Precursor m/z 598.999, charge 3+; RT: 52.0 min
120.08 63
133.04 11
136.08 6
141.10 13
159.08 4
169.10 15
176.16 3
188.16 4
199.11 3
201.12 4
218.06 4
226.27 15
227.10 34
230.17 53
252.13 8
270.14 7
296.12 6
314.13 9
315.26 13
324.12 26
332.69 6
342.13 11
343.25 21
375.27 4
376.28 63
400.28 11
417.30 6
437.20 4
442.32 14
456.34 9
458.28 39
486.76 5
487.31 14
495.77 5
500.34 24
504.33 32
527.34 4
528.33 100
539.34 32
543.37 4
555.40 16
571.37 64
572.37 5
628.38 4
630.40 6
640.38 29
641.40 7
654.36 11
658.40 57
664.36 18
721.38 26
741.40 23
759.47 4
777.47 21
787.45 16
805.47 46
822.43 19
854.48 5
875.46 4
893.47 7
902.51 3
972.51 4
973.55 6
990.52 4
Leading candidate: (tmt)-LN(deam)ISFPATGC(cam)QK(tmt) - almost certain
Molecular formula: C74[13C]8H133N17[15N]2O23S; Calculated monoisotopic mass: 1793.9752 Da; Explained intensity: 57%; Bond coverage: 10 of 11; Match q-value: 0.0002; Protein: Small ribosomal subunit protein eS6 (RPS6, P62753); Position in protein: 3-14; Organism: Homo sapiens; Measured neutral mass: 1793.975 Da; Residues whose order the peaks leave open: I3-S4
Peak annotations:
376.28 y1
120.08 immonium F
658.40 b4
230.17 cleaved tag
805.47 b5
458.28 b2
504.33 y2
640.38 b4-H2O
721.38 y4
777.47 a5
343.25 b1
822.43 y5
664.36 y3
787.45 b5-H2O
169.10 int(PA)
141.10 int(PA-CO)
315.26 a1
133.04 immonium C(cam)
252.13 int(PAT-H2O)
270.14 int(PAT)
893.47 y6
332.69 y3^2+
630.40 a4
973.55 b7
495.77 y7^2+
486.76 y7-H2O^2+
201.12 int(IS)
543.37 a3
218.06 int(GC(cam))
875.46 y6-H2O
990.52 y7
159.08 int(TG)
972.51 y7-H2O
902.51 b6

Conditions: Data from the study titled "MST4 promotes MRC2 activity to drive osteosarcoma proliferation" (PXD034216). Biological source: Homo sapiens. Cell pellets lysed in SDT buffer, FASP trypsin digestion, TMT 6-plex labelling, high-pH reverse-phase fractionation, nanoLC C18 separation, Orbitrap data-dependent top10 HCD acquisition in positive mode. Recorded for this sample: strain: SaOS-2; material: osteosarcoma cells; tmt mix: MST4 overexpression and empty vector control, three replicates each. The proteins underwent trypsin digestion. Peptides were fragmented with HCD and the spectra were recorded on Orbitrap Fusion.